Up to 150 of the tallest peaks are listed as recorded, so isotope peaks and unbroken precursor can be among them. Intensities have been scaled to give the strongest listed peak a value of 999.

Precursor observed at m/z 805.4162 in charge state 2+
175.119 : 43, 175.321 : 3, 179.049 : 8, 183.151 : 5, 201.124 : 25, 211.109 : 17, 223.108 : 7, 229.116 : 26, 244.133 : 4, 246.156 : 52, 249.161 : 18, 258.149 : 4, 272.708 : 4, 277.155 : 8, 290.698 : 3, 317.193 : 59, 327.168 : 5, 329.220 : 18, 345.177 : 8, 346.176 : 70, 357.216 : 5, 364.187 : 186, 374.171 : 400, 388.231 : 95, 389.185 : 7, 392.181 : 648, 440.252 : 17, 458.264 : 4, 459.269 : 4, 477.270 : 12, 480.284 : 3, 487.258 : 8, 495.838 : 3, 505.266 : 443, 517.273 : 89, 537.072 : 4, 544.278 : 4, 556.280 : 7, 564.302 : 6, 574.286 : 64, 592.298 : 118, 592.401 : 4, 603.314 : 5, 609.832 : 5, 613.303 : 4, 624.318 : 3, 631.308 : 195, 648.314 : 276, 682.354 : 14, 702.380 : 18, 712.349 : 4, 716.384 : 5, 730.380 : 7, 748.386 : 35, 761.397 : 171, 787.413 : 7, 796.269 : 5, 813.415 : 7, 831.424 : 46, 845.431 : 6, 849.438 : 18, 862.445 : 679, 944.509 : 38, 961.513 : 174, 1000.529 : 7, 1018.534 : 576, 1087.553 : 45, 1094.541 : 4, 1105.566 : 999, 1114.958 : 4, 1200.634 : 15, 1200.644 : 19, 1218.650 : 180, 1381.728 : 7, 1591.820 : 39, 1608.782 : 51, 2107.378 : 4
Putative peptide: [Formyl]-LSYLSGVTIMEAAAR (very likely)
Modifications: formylation on the N-terminus | Elemental formula: C70H116N18O23S | Error: -0.2 ppm | Share of listed intensity explained: 95% | Cleavages seen: 13 of 14 | Neutral mass: 1608.818 Da
Fragment annotation: 1105.57 y11, 862.45 y8, 392.18 b3, 1018.53 y10, 505.27 b4, 374.17 b3-H2O, 648.31 y6, 631.31 b6-H2O, 364.19 a3, 1218.65 y12, 961.51 y9, 761.40 y7, 592.30 b5, 388.23 y4, 517.27 y5, 346.18 int TIM, 574.29 b5-H2O, 317.19 y3, 246.16 y2, 831.42 b8-H2O, 1087.55 y11-H2O, 175.12 y1, 944.51 b9-H2O, 748.39 b7, 229.12 b2, 201.12 a2, 1200.64 y12-H2O, 249.16 int YL-CO, 849.44 b8, 211.11 b2-H2O, 682.35 y13-H2O++, 477.27 a4, 487.26 b4-H2O, 345.18 int SGVT, 277.16 int YL, 730.38 b7-H2O, 1000.53 y10-H2O, 564.30 a5, 609.83 y12++, 357.22 int LSGV, 544.28 y11-H2O++

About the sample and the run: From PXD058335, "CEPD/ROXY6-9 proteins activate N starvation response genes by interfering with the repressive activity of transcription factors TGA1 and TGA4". The sample derives from Arabidopsis thaliana. The protease used was trypsin. Tandem mass spectra were obtained on Q Exactive HF. The peak lists were processed by MaxQuant, which moves fragments of known charge to their 1+ m/z.